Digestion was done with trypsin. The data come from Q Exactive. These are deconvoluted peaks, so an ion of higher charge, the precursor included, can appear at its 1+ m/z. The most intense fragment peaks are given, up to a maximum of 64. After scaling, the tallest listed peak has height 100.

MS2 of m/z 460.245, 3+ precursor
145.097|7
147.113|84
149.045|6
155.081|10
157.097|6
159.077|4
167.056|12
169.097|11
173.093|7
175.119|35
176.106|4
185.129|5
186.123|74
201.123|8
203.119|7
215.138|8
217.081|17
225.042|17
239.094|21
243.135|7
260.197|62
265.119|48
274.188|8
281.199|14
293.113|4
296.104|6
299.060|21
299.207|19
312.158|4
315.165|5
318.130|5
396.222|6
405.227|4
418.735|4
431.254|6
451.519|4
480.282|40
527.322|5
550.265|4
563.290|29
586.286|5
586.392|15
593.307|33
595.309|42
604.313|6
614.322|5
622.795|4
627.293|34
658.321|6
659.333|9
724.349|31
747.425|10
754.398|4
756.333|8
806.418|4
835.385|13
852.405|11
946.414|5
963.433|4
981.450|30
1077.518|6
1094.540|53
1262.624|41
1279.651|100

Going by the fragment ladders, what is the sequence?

With a charge of 3+, the precursor at m/z 460.245 amounts to 1377.713 Da as a neutral molecule.

y ions in order from the C-terminus, measured from water plus a proton (19.018):
y1 147.113: +128.095 = K
y2 260.197: +113.084 = L/I
y4 480.282: +220.085 = a gap (could be G + Y, in either order)
y5 595.309: +115.027 = tentatively D
y6 724.349: +129.040 = E
y7 852.405: +128.056 = Q
y8 981.450: +129.045 = E
y9 1094.540: +113.090 = L/I
y11 1279.651: +185.111 = a gap (could be G + K, in either order)
Remainder from the last y ion to MH+: 99.07 = V

Take a proton (1.007) as the start and read the b series from the N-terminus:
b? 157.097: +156.090 = a gap (could be R, or G + V, in either order)
b? 527.322: +370.225 = an unassigned stretch

Across the two ladders, b 157.097 to the complement of y 1279.651: 57.02 = G
Across the two ladders, b 157.097 to the complement of y 1094.540: 128.09 = K

Sequence with mass gaps: VGKLEQE{115.027}{220.085}LK. L is written for L/I.

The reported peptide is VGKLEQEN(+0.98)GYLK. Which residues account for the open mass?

N(+0.98) weighs 115.027, for the gap of 115.027.
GY weighs 220.085, for the gap of 220.085.
The peptide's calculated mass is 1377.714 Da.

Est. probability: 99%
Ions assigned: {"y1": 147.113, "b2": 157.097, "int. GK": 186.123, "int. LE-CO": 215.138, "int. LE": 243.135, "y2": 260.197, "int. GKL": 299.207, "y4": 480.282, "b5": 527.322, "y5": 595.309, "y6": 724.349, "y7-NH3": 835.385, "y7": 852.405, "y8-H2O": 963.433, "y8": 981.450, "y9-NH3": 1077.518, "y9": 1094.540, "y11-NH3": 1262.624, "y11": 1279.651}